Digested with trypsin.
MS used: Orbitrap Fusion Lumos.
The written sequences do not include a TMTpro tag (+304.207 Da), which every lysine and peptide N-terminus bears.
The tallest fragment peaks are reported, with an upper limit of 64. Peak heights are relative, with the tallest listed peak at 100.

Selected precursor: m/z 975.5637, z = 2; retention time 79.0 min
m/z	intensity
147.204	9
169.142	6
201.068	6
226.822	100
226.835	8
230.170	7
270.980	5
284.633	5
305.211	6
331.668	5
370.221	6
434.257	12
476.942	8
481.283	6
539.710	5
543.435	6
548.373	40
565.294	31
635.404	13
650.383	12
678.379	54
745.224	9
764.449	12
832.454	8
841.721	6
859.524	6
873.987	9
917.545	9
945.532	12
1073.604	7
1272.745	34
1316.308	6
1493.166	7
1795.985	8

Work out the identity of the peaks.
y2 +PK: 548.373
y3 +S: 635.404
y4 +E: 764.449
y9: 1272.745
b1 +E: 434.257
b2 +M: 565.294
b3 +L: 678.379
b5 +PG: 832.454
b6 +I: 945.532
b7 +Q: 1073.604
y5-H2O: 859.524
a3: 650.383
a6: 917.545

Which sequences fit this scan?
EMLPGIQLESPK
Confidence in the match: 0.99
Also possible: nothing close

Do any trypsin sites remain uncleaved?
None present.

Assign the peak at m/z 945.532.
That's b6 at m/z 945.532, in other words the first 6 residues (EMLPGI), charge 1+.

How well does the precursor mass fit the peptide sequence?
From the calculated m/z, 975.5649, an error of -1.2 ppm follows.

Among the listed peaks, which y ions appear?
y2, y3, y4 and y9.